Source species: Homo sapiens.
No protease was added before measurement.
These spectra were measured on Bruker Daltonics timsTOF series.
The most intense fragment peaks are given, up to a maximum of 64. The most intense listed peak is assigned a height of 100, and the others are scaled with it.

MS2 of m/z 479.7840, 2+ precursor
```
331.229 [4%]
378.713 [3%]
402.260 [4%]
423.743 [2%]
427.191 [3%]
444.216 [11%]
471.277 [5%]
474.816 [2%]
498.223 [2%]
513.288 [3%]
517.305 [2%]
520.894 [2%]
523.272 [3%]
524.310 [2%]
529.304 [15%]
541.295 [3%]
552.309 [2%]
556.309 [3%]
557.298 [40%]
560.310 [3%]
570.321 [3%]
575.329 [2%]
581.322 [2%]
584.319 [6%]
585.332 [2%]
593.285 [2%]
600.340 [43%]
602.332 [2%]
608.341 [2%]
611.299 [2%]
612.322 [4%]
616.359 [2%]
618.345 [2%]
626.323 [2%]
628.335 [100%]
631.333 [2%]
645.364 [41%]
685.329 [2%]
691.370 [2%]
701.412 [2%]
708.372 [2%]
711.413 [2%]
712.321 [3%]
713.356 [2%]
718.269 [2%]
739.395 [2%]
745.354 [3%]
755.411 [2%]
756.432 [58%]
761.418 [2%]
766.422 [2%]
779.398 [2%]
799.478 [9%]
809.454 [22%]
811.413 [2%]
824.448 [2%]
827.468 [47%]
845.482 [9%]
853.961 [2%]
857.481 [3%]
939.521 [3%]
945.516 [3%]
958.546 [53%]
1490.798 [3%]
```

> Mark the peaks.
331.229 y3, 402.260 y4, 701.412 y7, 444.216 b4, 557.298 b5, 628.335 b6, 756.432 b7, 378.713 b7++, 827.468 b8, 427.191 b4-NH3, 611.299 b6-NH3, 739.395 b7-NH3, 809.454 b8-H2O, 529.304 a5, 600.340 a6, 799.478 a8, 471.277 precursor-NH3++, 958.546 precursor

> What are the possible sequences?
TRDALAKAL
How sure: near certain

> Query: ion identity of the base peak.
Ion b6 is the peak at m/z 628.335: the first 6 residues (TRDALA), charge 1+.